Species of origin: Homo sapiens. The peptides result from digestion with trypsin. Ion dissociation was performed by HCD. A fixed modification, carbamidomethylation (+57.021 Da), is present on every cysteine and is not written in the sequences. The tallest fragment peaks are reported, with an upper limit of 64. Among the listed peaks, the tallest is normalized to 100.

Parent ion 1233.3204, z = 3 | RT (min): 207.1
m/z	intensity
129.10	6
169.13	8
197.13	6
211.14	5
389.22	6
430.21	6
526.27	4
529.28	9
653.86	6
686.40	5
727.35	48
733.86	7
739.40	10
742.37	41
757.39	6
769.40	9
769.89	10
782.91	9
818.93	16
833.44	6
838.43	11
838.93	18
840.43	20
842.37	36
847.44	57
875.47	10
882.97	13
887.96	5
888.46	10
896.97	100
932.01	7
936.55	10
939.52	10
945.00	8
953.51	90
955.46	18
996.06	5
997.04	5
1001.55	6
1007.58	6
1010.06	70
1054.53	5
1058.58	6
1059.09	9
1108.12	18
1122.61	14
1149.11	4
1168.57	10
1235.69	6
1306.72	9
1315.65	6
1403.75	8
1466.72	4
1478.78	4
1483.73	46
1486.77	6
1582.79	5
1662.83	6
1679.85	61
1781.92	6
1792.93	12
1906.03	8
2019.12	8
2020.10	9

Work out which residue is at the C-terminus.
Lysine, K.

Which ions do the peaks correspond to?
b17++ 896.97, b18++ 953.51, b19++ 1010.06, y17+ 1679.85, b16++ 847.44, y8+ 727.35, y15+ 1483.73, y15++ 742.37, y9+ 842.37, y17++ 840.43, y10+ 955.46, b16-NH3++ 838.93, b21++ 1108.12, b10+ 1122.61, b17+ 1792.93, b16-H2O++ 838.43, b14++ 739.40, y12+ 1168.57, b8+ 936.55, b17-NH3++ 888.46, internal PAFNV 529.28, b20++ 13C 1059.09, b15++ 782.91, b12+ 1306.72, b18-NH3++ 945.00, internal VP-CO 169.13, b18+ 1906.03, y15-NH3++ 733.86, a2+ 129.10, b9+ 1007.58, internal PAFN 430.21, b12++ 653.86, b11+ 1235.69, b20++ 1058.58, y4+ 389.22, internal VP 197.13, b19-NH3++ 1001.55, y13+ 1315.65, y17-NH3+ 1662.83, y11+ 1054.53, b17-H2O++ 887.96, internal PL 211.14, b6+ 686.40, y16+ 1582.79, y5+ 526.27

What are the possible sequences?
GVPLYRHIADLAGNSEVILPVPAFNVIN[Deamidated]GGSHAGNK (prob. 99%)